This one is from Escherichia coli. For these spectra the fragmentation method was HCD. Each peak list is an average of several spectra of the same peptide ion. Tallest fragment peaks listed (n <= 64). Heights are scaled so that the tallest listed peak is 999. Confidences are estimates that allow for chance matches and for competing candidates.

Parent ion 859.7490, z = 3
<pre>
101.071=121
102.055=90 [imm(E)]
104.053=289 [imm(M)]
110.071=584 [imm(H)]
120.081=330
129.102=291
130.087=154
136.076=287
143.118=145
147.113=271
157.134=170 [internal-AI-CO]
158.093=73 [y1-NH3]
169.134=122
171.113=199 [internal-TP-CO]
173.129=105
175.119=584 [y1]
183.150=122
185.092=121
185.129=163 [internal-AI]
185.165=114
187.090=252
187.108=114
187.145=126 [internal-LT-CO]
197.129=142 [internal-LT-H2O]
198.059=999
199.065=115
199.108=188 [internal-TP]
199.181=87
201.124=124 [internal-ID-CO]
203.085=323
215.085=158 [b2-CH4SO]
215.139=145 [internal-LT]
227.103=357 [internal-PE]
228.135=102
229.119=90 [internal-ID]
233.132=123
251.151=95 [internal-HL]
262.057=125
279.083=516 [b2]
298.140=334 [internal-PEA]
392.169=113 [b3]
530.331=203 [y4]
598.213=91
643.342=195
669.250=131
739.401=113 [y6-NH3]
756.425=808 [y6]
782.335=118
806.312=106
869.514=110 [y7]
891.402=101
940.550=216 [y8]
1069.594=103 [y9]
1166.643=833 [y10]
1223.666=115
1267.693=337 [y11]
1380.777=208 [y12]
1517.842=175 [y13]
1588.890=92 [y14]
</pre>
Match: MM(ox)IDEDTHAHLTPEAIPELLER
Posterior probability: 60%
Other contenders: M(ox)MIDEDTHAHLTPEAIPELLER, 35%
Organism: Escherichia coli